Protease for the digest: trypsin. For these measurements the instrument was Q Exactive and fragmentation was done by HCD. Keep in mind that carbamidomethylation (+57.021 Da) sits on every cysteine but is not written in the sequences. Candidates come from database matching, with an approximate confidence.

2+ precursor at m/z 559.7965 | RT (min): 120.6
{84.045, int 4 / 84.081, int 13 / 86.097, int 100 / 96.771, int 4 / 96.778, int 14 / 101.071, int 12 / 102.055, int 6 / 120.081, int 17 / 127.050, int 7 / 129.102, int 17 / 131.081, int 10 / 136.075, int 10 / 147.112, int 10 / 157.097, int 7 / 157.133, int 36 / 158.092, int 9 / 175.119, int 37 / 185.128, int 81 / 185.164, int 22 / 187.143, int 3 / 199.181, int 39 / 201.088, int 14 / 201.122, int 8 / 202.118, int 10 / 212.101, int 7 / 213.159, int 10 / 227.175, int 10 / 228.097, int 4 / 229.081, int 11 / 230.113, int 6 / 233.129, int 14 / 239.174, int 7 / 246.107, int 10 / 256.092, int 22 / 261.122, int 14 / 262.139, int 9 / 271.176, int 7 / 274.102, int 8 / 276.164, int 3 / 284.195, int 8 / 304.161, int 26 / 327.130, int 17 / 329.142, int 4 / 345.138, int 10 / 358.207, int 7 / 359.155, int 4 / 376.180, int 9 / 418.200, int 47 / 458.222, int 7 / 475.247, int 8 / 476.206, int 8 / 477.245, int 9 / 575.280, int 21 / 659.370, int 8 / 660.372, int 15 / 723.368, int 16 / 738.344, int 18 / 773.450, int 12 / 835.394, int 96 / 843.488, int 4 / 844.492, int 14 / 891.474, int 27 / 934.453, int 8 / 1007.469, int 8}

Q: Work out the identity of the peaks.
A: 84.05: imm. E-H2O, 86.10: imm. L/I, 102.06: imm. E, 129.10: internal VG-CO, 136.08: imm. Y, 157.10: internal VG, 157.13: a_2, 158.09: y_1-NH3, 175.12: y_1, 185.13: b_2, 185.16: internal LV-CO, 213.16: internal LV, 233.13: internal PY-CO, 261.12: internal PY, 284.20: b_3, 304.16: y_2, 418.20: y_7^2, 476.21: y_4, 575.28: y_5, 738.34: y_6, 835.39: y_7, 934.45: y_8

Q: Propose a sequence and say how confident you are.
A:
1) ALVPYVGDER	high, 99%

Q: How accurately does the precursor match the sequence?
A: Since the calculated m/z is 559.7957, the error works out to +1.5 ppm.